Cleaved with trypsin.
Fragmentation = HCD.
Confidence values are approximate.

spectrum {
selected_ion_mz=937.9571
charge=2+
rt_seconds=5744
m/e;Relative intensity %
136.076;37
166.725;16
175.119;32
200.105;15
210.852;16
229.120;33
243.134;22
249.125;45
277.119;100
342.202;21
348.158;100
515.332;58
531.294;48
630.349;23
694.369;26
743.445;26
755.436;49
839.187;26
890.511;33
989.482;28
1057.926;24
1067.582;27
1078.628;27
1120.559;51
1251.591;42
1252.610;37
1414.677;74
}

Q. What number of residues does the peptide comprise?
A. Number of residues: 15.

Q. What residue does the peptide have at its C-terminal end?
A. R, arginine.

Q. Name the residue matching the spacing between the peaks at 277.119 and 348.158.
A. Gap of 71.039 observed, consistent with residue mass 71.037 for alanine (A).

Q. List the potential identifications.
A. FEAIYMDDFIDNLLR - confident

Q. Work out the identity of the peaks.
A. 136.076 immonium Y | 175.119 y1 | 229.120 internal ID | 249.125 a2 | 277.119 b2 | 348.158 b3 | 515.332 y4 | 630.349 y5 | 743.445 y6 | 890.511 y7 | 1120.559 y9 | 1251.591 y10 | 1414.677 y11